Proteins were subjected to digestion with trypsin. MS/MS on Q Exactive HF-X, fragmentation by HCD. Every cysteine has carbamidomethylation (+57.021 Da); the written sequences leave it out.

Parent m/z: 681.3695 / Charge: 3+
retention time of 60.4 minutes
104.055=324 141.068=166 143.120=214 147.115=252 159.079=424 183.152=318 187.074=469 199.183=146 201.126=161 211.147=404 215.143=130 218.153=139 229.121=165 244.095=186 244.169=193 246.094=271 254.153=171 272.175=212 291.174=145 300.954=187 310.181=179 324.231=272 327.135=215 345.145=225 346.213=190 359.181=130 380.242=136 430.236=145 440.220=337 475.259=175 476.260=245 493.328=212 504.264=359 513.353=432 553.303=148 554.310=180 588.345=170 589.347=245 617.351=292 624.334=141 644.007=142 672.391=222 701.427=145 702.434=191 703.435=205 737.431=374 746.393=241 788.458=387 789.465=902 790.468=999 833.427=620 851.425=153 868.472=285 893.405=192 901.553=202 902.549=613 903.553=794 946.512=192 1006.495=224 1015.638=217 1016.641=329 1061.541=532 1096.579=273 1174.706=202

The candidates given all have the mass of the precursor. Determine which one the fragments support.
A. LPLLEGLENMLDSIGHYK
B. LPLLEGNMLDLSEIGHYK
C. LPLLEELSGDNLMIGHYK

Answer: B

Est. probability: 99%
Fragment annotation: 833.427 is y7, 1061.541 is y9, 211.147 is b2, 737.431 is b7, 504.264 is y4, 104.055 is immonium M, 183.152 is a2, 617.351 is y5, 868.472 is b8, 1096.579 is b10, 324.231 is b3, 147.115 is y1, 746.393 is y6, 946.512 is y8, 310.181 is y2, 851.425 is y15-17(2+), 359.181 is NML internal
Further peaks fit a co-eluting peptide: GEGTLLSILEQAK (2+, m/z 679.89): 187.074 is b2, 218.153 is y2, 244.095 is b3, 345.145 is b4, 346.213 is y3, 475.259 is y4, 588.345 is y5, 701.427 is y6, 788.458 is y7, 901.553 is y8